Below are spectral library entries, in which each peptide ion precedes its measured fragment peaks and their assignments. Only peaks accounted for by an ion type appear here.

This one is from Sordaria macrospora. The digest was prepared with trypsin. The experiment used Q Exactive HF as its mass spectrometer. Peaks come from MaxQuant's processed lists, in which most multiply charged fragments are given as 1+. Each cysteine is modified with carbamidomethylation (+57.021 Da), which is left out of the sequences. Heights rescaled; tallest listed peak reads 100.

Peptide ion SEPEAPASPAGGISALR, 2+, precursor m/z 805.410
- 175.119 : 13 (y1)
- 189.086 : 5 (a2)
- 217.082 : 7 (b2)
- 238.119 : 2 (int PAS-H2O)
- 240.134 : 2 (int APA)
- 256.129 : 12 (int PAS)
- 286.140 : 6 (a3)
- 298.140 : 84 (int PEA)
- 327.166 : 6 (int APAS)
- 425.165 : 4 (b4-H2O)
- 443.178 : 5 (b4)
- 446.272 : 2 (y4)
- 486.218 : 2 (a5)
- 496.202 : 6 (b5-H2O)
- 514.216 : 9 (b5)
- 553.259 : 4 (int PEAPAS)
- 673.396 : 2 (y7)
- 841.490 : 40 (y9)
- 928.517 : 12 (y10)
- 999.558 : 8 (y11)
- 1096.612 : 100 (y12)
- 1167.657 : 7 (y13)
Confidence in the match: very high, 99%